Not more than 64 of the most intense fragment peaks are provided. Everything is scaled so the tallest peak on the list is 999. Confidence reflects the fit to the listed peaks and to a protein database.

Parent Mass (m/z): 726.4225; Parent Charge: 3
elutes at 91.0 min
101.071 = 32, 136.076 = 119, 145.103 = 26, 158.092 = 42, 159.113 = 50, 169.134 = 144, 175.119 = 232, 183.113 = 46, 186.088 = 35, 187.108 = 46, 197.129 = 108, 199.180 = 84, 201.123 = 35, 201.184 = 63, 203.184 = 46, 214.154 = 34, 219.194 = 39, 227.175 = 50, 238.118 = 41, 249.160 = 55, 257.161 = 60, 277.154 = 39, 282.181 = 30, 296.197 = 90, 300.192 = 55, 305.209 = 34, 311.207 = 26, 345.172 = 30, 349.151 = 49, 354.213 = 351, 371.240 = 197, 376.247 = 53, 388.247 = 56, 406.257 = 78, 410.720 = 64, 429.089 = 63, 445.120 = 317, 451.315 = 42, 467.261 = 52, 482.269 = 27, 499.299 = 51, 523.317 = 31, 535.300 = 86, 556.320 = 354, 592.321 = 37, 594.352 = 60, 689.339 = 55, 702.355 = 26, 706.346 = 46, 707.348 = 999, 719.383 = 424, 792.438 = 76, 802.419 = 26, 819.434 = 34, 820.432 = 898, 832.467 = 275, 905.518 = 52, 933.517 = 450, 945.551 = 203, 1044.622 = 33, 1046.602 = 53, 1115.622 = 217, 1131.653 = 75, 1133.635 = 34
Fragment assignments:
101.071 → Q immonium
136.076 → Y immonium
158.092 → y1-NH3
159.113 → SV-CO internal
169.134 → PV-CO internal
175.119 → y1
183.113 → LS-H2O internal
186.088 → GQ internal
187.108 → SV internal
197.129 → PV internal
199.180 → LL-CO internal
201.123 → LS internal
227.175 → LL internal
249.160 → LY-CO internal
257.161 → y2-NH3
277.154 → LY internal
282.181 → LSV-H2O internal
300.192 → LSV internal
305.209 → intact tag
349.151 → YGQ internal
354.213 → y3-NH3
371.240 → y3
406.257 → b1
482.269 → y4-NH3
499.299 → y4
535.300 → b2
556.320 → y5
592.321 → b3
689.339 → b4-H2O
702.355 → y6-NH3
707.348 → b4
719.383 → y6
792.438 → a5
802.419 → b5-H2O
820.432 → b5
832.467 → y7
905.518 → a6
933.517 → b6
945.551 → y8
1044.622 → y9
1046.602 → b7
1115.622 → b8-H2O
1131.653 → y10
1133.635 → b8
Suggested sequence: (itraq8)-TEGDLLLSVLLYGQPVR
Est. probability: 99%
PTMs: an iTRAQ 8-plex tag on the N-terminus
Elemental formula: C92[13C]7H165N24[15N]O29
Theoretical neutral mass: 2176.2410 Da
Intensity explained: 84%
Cleavages seen: 15 of 16
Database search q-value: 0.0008
Protein: Tripartite motif-containing protein 3 (Trim3, O70277)
Location: 394-410
Neutral mass: 2176.246 Da
Order not fixed by the main ion series: P15-V16

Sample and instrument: Taxon: Rattus rattus. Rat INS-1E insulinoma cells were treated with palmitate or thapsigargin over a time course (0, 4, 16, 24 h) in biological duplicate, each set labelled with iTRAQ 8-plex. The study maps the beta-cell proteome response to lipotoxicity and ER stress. The sample: material: INS-1E insulinoma cells; strain: INS-1E. enzyme=trypsin. Note that the data were acquired on LTQ Orbitrap Velos with HCD fragmentation.